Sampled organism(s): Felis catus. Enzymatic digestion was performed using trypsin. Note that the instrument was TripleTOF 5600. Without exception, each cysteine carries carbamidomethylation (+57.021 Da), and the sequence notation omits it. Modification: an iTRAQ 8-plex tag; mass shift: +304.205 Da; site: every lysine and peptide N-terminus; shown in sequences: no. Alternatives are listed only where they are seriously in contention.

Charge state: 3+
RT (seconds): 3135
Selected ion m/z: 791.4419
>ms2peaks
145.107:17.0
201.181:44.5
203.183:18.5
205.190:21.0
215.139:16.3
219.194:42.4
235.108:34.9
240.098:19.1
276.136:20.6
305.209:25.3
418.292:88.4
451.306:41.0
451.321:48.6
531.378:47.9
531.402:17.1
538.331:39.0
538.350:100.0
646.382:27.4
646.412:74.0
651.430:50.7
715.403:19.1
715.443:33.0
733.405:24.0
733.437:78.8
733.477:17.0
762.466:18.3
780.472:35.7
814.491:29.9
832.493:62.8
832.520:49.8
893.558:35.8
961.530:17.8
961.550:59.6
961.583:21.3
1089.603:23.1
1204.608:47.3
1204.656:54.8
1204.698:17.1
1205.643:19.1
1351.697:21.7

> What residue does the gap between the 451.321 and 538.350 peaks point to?
The observed gap, 87.029, agrees with the residue mass of serine (S), 87.032.

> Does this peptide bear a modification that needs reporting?
No, there is none to report.

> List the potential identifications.
LLDSVEQDFQLEISK [99%]

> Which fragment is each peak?
| m/z | ion |
|---|---|
| 305.209 | tag ion |
| 418.292 | b_1 |
| 451.321 | y_1 |
| 531.378 | b_2 |
| 538.350 | y_2 |
| 646.412 | b_3 |
| 651.430 | y_3 |
| 733.437 | b_4 |
| 762.466 | y_4-H2O |
| 780.472 | y_4 |
| 814.491 | b_5-H2O |
| 832.520 | b_5 |
| 893.558 | y_5 |
| 961.550 | b_6 |
| 1089.603 | b_7 |
| 1351.697 | b_9 |

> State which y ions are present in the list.
y1, y2, y3, y4 and y5.

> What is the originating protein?
Toll-like receptor 9 (TWF2, A0ABI8A3K9), residues 279 to 293.

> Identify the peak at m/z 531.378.
Ion b_2 is the peak at m/z 531.378: the first 2 residues (LL), charge 1+.

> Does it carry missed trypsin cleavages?
There are none.